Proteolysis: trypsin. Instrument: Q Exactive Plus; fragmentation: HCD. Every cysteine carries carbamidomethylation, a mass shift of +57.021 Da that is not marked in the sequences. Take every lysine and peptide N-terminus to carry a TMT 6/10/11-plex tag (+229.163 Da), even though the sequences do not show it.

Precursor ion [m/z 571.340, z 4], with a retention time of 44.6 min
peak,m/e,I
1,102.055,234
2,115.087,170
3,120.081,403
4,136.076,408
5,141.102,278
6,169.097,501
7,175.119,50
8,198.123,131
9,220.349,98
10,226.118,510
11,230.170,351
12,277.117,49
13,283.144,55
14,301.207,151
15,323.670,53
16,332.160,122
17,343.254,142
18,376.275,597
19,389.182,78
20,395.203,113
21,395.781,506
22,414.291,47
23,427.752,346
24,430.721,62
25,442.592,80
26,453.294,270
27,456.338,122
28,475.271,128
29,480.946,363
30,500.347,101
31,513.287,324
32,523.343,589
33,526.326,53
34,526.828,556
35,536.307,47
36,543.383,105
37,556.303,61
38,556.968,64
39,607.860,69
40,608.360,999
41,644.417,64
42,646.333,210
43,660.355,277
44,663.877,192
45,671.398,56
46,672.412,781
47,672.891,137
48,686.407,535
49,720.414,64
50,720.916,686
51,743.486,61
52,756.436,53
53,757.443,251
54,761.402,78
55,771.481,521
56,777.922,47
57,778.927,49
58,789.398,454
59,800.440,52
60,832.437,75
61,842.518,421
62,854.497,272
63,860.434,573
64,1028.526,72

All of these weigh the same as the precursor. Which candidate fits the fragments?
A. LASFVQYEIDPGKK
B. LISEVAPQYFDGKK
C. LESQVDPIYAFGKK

B. The matched b and y ions number 4 for A, 13 for B and 3 for C.

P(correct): 0.99
Peaks accounted for: y6²⁺ (608.36); b4 (672.41); y8²⁺ (720.92); y1 (376.28); y5²⁺ (526.83); b5 (771.48); PQ internal (226.12); y3²⁺ (395.78); AP internal (169.10); b6 (842.52); immonium Y (136.08); immonium F (120.08); y8³⁺ (480.95); cleaved tag (230.17); AP-CO internal (141.10); y4²⁺ (453.29); immonium E (102.06); y7-NH3²⁺ (663.88); b1 (343.25); PQ-CO internal (198.12); b2 (456.34); PQY internal (389.18); a4 (644.42); a5 (743.49); y9²⁺ (756.44)